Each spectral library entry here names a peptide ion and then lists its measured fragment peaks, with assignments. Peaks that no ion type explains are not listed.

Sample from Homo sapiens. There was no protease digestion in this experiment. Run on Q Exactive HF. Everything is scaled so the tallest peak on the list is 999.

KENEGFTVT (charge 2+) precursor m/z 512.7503
72.082 : 999 (immonium V)
74.061 : 162 (immonium T)
84.045 : 44 (immonium E-H2O)
84.081 : 183 (immonium K-NH3)
102.056 : 106 (y1-H2O)
120.066 : 688 (y1)
120.081 : 155 (immonium F)
201.124 : 83 (y2-H2O)
219.135 : 119 (y2)
403.689 : 32 (b7++)
501.233 : 34 (b4)
558.251 : 56 (b5)
705.322 : 200 (b6)
788.360 : 439 (b7-H2O)
806.368 : 287 (b7)
Reliability: almost certain

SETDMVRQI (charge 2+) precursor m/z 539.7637
84.045 : 40 (immonium E-H2O)
86.097 : 230 (immonium L/I)
101.071 : 14 (immonium Q)
102.055 : 47 (immonium E)
104.053 : 52 (immonium M)
132.102 : 27 (y1)
189.087 : 544 (a2)
199.072 : 31 (b2-H2O)
217.082 : 515 (b2)
242.150 : 22 (y2-H2O)
243.135 : 17 (y2-NH3)
300.120 : 20 (b3-H2O)
399.236 : 18 (y3-NH3)
416.262 : 184 (y3)
422.719 : 18 (y7-H2O++)
433.157 : 25 (b4)
498.302 : 21 (y4-NH3)
515.331 : 250 (y4)
646.373 : 397 (y5)
761.398 : 499 (y6)
862.447 : 999 (y7)
Reliability: almost certain

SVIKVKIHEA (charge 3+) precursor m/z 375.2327
84.045 : 38 (immonium E-H2O)
84.081 : 105 (immonium K-NH3)
86.097 : 411 (immonium L/I)
90.056 : 26 (y1)
102.055 : 31 (immonium E)
110.072 : 84 (immonium H)
159.113 : 999 (a2)
187.108 : 107 (b2)
201.087 : 144 (y2-H2O)
242.186 : 49 (int IK)
251.151 : 30 (int IH)
267.109 : 29 (int HE)
356.157 : 112 (y3)
412.753 : 235 (y7++)
518.829 : 35 (y9++)
597.334 : 114 (y5)
696.407 : 270 (y6)
824.500 : 77 (y7)
937.583 : 508 (y8)
Reliability: almost certain

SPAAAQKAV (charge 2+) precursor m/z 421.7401
60.045 : 138 (a1)
70.066 : 922 (immonium P)
72.082 : 166 (immonium V)
84.045 : 31 (immonium Q-NH3)
84.081 : 214 (immonium K-NH3)
101.071 : 118 (immonium Q)
118.087 : 175 (y1)
141.102 : 166 (int PA-CO)
157.097 : 999 (a2)
169.097 : 214 (int PA)
185.092 : 784 (b2)
189.124 : 140 (y2)
200.103 : 176 (int AQ)
238.119 : 172 (b3-H2O)
240.135 : 279 (int PAA)
256.129 : 371 (b3)
257.161 : 125 (int QK)
271.140 : 79 (int AAQ)
299.172 : 72 (a4)
311.172 : 46 (int PAAA)
317.219 : 253 (y3)
327.166 : 168 (b4)
342.178 : 111 (int AAAQ)
398.204 : 57 (b5)
399.235 : 224 (int AAQK)
427.267 : 42 (y4-H2O)
439.231 : 31 (int PAAAQ)
445.279 : 92 (y4)
516.317 : 90 (y5)
587.351 : 185 (y6)
658.386 : 172 (y7)
755.440 : 974 (y8)
Reliability: almost certain

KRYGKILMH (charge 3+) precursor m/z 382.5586
84.081 : 461 (immonium K-NH3)
86.097 : 483 (immonium L/I)
104.053 : 53 (immonium M)
110.072 : 424 (immonium H)
136.076 : 38 (immonium Y)
156.077 : 999 (y1)
268.177 : 89 (b2-NH3)
269.107 : 24 (y2-H2O)
287.117 : 251 (y2)
400.201 : 190 (y3)
421.768 : 20 (b7-NH3++)
488.262 : 102 (b4-NH3)
505.287 : 241 (b4)
513.284 : 120 (y4)
616.355 : 361 (b5-NH3)
633.383 : 290 (b5)
718.474 : 240 (a6)
728.456 : 136 (b6-H2O)
729.441 : 24 (b6-NH3)
746.467 : 103 (b6)
1145.657 : 334 (prec)
Reliability: almost certain

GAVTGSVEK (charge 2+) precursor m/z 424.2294
60.045 : 17 (immonium S)
72.082 : 999 (immonium V)
84.081 : 58 (immonium K-NH3)
101.071 : 264 (a2)
129.066 : 150 (b2)
130.087 : 18 (y1-NH3)
143.118 : 25 (int AV-CO)
147.113 : 109 (y1)
159.077 : 49 (int TG)
171.113 : 46 (int AV)
173.129 : 61 (int VT-CO)
183.113 : 64 (int VT-H2O)
201.124 : 81 (int VT)
228.098 : 49 (int TGS-H2O)
228.135 : 58 (b3)
229.119 : 15 (int VE)
246.108 : 31 (int TGS)
258.145 : 96 (y2-H2O)
276.155 : 127 (y2)
310.667 : 15 (y6++)
329.183 : 30 (b4)
345.177 : 33 (int VTGS)
351.194 : 16 (y7-H2O++)
375.225 : 21 (y3)
462.259 : 21 (y4)
519.278 : 235 (y5)
620.324 : 522 (y6)
701.386 : 26 (y7-H2O)
719.391 : 41 (y7)
Reliability: almost certain